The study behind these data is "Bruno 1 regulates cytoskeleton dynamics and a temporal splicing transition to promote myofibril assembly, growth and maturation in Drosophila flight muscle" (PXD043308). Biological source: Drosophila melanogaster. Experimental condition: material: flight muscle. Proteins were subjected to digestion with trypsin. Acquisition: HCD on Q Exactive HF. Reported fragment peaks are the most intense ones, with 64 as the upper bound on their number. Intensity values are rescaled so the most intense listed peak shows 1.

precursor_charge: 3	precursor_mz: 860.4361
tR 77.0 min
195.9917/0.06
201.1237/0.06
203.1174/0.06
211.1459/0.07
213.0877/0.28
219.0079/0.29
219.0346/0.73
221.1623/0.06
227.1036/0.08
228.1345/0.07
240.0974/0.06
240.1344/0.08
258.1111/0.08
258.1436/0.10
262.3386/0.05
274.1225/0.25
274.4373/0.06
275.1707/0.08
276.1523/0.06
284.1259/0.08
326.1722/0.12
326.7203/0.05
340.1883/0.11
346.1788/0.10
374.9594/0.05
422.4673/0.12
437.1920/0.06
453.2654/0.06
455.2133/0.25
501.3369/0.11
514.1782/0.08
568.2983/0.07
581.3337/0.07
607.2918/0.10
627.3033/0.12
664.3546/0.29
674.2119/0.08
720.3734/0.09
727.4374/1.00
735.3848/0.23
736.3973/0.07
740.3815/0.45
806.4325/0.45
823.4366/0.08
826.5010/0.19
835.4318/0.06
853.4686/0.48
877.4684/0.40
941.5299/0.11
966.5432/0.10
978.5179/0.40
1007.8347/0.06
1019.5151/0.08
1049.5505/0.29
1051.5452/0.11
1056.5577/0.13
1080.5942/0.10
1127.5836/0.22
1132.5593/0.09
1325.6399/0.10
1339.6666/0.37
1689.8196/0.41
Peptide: IPDLETALLNC(cam)PDADDVPELLQK
Match confidence: firm
Alternative assignments: -
Elemental formula: C112H183N27O40S; Monoisotopic mass: 2578.2836 Da; Matched intensity: 40%; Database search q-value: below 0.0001; Protein match: 3-hydroxyisobutyryl-CoA hydrolase, mitochondrial (Hibch, Q86BP1); Stretches of unproven order: I1-P2, L4-E5, T6-A7, P12-D13, P18-E19, Q22-K23
Annotated peaks:
| m/z | ion |
|---|---|
| 275.1707 | y2 |
| 501.3369 | y4 |
| 727.4374 | y6 |
| 826.5010 | y7 |
| 941.5299 | y8 |
| 1056.5577 | y9 |
| 1127.5836 | y10 |
| 1339.6666 | y12 |
| 211.1459 | b2 |
| 326.1722 | b3 |
| 568.2983 | b5 |
| 740.3815 | b7 |
| 853.4686 | b8 |
| 966.5432 | b9 |
| 1080.5942 | b10 |
| 258.1436 | y2-NH3 |
| 284.1259 | internal PDA |
| 340.1883 | internal PEL |
| 455.2133 | internal PDLE |
| 514.1782 | internal PDADD |